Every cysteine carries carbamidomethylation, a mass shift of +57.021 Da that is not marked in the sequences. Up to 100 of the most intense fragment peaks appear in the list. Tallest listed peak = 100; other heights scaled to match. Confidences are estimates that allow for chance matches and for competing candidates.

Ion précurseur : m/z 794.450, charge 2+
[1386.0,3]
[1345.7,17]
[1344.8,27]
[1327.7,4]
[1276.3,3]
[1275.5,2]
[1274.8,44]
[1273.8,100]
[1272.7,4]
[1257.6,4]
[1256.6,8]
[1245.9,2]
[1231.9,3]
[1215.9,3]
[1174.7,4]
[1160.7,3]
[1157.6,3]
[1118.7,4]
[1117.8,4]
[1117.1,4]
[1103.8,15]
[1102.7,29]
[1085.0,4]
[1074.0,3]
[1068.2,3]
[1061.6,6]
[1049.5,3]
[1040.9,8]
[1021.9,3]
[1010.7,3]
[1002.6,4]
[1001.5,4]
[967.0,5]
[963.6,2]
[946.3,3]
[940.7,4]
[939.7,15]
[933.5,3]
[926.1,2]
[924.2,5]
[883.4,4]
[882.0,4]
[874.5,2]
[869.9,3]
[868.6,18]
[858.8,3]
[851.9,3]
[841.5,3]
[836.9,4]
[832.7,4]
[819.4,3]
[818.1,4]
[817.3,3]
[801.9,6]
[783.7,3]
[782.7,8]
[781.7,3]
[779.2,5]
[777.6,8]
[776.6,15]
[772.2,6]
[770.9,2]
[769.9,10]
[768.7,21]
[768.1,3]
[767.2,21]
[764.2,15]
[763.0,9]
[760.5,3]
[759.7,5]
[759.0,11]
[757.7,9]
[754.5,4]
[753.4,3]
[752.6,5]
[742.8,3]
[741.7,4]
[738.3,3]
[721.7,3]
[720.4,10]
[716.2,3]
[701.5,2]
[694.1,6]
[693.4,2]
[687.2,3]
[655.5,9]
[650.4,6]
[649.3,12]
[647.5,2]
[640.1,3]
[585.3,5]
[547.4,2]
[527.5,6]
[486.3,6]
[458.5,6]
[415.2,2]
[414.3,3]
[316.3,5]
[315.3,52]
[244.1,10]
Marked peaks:
244.1: y2
315.3: y3
414.3: y4
486.3: b5
527.5: y5
649.3: b6
650.4: b6 iso1
655.5: y6
720.4: b7
754.5: y7
759.0: y14^2+
817.3: b8-17
868.6: y8
933.5: b9
939.7: y9
940.7: y9 iso1
1061.6: b10
1102.7: y10
1103.8: y10 iso1
1157.6: b11-17
1174.7: b11
1256.6: b12-17
1257.6: b12-17 iso1
1273.8: b12
1274.8: b12 iso1
1344.8: b13
1345.7: b13 iso1
Peptide call: AMLGIYANVQLVAPK
Confidence: very strong, 99%
Chemical formula: C73H122N18O19S
Intensity explained: 56%

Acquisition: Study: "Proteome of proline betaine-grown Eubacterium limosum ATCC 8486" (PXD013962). The material is from Eubacterium limosum. The sample: strain: ATCC 8486; material: cells; medium: defined medium with 50 mM proline betaine; treatment: growth substrate proline betaine. Proteins were proteolysed with trypsin. Measured on Orbitrap Fusion. The fragment scans are low resolution (about ±0.5 m/z).